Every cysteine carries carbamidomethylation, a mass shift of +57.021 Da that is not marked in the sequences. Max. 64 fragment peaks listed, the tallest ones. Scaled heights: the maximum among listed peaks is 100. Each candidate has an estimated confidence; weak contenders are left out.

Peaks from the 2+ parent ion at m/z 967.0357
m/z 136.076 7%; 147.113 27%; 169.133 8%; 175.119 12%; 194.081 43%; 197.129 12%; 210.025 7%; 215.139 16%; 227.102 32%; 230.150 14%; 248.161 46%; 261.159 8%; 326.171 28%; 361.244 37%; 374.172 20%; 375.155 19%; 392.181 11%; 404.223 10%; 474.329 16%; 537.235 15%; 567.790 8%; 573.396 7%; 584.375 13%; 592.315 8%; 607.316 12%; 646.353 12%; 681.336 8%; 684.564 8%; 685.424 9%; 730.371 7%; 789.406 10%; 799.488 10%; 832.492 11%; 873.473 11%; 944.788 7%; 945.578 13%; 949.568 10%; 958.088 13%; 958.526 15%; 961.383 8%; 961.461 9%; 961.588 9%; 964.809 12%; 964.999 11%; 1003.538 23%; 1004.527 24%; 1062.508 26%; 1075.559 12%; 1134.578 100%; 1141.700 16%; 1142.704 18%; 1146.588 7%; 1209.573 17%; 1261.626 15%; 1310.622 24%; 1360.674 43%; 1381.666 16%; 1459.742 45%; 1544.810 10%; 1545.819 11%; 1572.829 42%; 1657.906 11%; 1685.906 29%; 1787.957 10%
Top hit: [Gln->pyro-Glu]-QPLERPWLMPEVILTK
Confidence: secure, 99%
Modified residues: cyclisation to pyroglutamate on the N-terminus
Chemical formula: C91H145N21O23S
Theoretical neutral mass: 1932.0543 Da
Matched intensity: 51%
Backbone bonds with an ion: 8 of 15
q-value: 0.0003
From protein: Slr1880 protein (slr1880, P73647)
Taxon: Synechocystis sp.
Precursor neutral mass: 1932.057 Da
Order taken from the database: Q1-R5, P6-L8, P10-E11
Labelled peaks: 147.113 y1 +K, 248.161 y2 +T, 361.244 y3 +L, 474.329 y4 +I, 573.396 y5 +V, 799.488 y7 +PE, 607.316 b5, 1003.538 b8 +PWL, 1134.578 b9 +M, 567.790 b9^2, 1360.674 b11 +PE, 1459.742 b12 +V, 730.371 b12^2, 1572.829 b13 +I, 1685.906 b14 +L, 230.150 y2-H2O, 1657.906 a14, 958.526 parent-NH3^2, 197.129 int. LT-H2O, 215.139 int. LT, 227.102 int. PE, 326.171 int. PEV

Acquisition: Sample from Synechocystis sp. PCC 6803 substr. GT-I. Experimental condition: strain: PCC 6803 substrain GT-I; material: cells; medium: BG-11; setting: turbidostat photobioreactor, artificial day-night light regime, 7% CO2. Proteolysis: trypsin. Spectra from Q Exactive HF, fragmentation method HCD.